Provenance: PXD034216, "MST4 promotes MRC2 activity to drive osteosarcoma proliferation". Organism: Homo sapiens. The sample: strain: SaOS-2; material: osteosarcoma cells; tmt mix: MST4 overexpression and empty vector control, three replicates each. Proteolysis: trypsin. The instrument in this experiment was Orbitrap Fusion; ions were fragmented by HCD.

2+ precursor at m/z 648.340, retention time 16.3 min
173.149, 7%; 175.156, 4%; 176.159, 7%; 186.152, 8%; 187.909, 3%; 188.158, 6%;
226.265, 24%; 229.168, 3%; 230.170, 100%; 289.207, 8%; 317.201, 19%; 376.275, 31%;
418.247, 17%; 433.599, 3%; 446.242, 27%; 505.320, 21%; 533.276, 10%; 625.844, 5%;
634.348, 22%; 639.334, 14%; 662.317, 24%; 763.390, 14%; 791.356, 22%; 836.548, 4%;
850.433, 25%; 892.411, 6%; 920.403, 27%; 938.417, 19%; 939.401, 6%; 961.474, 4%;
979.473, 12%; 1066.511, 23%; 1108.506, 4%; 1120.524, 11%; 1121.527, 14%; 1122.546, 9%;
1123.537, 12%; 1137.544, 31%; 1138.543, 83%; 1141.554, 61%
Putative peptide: [TMT6plex]-SESEEEK[TMT6plex]
How sure: firm, 99%
Alternative assignments: none close
Formula: C48[13C]8H92N10[15N]2O22; Share of listed intensity explained: 49%; Backbone bonds with an ion: 6 of 6; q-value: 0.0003; Protein's organism: Homo sapiens; Neutral mass: 1294.665 Da; Order not shown by the fragments: none
Peak identities:
376.275,y1
505.320,y2
850.433,y5
979.473,y6
317.201,b1
446.242,b2
533.276,b3
662.317,b4
791.356,b5
920.403,b6
961.474,y6-H2O
289.207,a1
418.247,a2
892.411,a6
639.334,p-H2O^2
230.170,intact tag